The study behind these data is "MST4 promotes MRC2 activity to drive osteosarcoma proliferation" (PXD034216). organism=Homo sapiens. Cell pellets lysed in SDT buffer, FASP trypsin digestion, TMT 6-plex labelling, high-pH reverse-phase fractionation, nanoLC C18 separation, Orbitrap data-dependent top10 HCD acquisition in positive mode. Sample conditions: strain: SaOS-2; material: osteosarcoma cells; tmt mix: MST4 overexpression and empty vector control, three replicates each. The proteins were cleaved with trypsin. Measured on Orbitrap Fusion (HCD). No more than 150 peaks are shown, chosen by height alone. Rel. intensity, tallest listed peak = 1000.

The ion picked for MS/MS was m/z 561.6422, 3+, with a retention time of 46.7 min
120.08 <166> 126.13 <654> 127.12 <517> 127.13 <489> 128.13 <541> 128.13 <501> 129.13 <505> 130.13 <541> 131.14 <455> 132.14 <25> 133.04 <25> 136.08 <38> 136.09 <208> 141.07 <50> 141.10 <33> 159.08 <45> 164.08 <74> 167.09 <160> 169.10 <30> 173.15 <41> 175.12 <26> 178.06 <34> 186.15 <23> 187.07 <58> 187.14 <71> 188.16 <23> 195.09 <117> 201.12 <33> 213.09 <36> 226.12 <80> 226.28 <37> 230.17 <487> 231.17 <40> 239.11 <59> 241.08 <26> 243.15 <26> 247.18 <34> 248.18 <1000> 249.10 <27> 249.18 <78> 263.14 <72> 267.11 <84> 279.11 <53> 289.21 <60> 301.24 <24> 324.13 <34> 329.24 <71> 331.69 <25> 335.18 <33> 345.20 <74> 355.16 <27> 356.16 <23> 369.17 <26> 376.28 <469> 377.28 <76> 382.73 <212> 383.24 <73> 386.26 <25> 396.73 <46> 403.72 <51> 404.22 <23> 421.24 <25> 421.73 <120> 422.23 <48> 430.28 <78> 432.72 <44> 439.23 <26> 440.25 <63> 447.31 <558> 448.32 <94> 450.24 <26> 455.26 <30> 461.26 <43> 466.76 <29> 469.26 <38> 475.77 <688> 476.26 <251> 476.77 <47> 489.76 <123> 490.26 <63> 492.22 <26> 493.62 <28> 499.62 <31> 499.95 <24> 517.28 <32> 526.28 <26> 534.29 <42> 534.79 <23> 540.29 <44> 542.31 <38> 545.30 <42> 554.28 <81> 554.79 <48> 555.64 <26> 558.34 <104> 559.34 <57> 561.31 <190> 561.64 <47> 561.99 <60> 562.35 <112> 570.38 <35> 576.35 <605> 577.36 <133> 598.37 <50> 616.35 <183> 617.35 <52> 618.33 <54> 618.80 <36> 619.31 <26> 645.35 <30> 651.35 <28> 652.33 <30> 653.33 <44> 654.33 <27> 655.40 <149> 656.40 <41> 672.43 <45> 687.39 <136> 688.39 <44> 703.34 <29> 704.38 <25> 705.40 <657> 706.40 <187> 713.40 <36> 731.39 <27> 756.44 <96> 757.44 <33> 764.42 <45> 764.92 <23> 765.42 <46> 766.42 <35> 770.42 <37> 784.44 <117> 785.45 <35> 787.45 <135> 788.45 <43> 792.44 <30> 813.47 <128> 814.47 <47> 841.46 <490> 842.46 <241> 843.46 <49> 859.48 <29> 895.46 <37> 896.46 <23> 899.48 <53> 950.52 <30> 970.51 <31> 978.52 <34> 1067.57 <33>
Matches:
1. (tmt)-ADLSPAGHEEAK(tmt) | almost certain
Modifications: a TMT 6/10/11-plex tag on the N-terminus and a TMT 6/10/11-plex tag on K12
Monoisotopic mass: 1681.9041 Da
Bond coverage: 8 of 11
Stretches of unproven order: A1-S4
Labelled peaks: reporter (126.13); reporter (127.12); reporter (127.13); reporter (128.13); reporter (128.13); reporter (129.13); reporter (130.13); reporter (131.14); reporter iso1 (132.14); int. PAG (226.12); whole tag (230.17); whole tag iso1 (231.17); int. GHE (324.13); y1 (376.28); y1 iso1 (377.28); y5 2+ (421.73); y5 2+ iso1 (422.23); y2-NH3 (430.28); y2 (447.31); y2 iso1 (448.32); y6 2+ (450.24); b8 2+ (489.76); b8 2+ iso1 (490.26); int. PAGHE (492.22); y8 2+ (534.29); y8 2+ iso1 (534.79); b9 2+ (554.28); b9 2+ iso1 (554.79); parent-H2O 3+ (555.64); y3-H2O (558.34); y3-H2O iso1 (559.34); parent 3+ (561.64); y3 (576.35); y3 iso1 (577.36); b4 (616.35); b4 iso1 (617.35); b10 2+ (618.80); y4-H2O (687.39); y4-H2O iso1 (688.39); y4 (705.40); y4 iso1 (706.40); b5 (713.40); a6 (756.44); a6 iso1 (757.44); b6 (784.44); b6 iso1 (785.45); a7 (813.47); a7 iso1 (814.47); b7 (841.46); b7 iso1 (842.46); b7 iso2 (843.46); y6 (899.48); y7 (970.51); b8 (978.52); y8 (1067.57)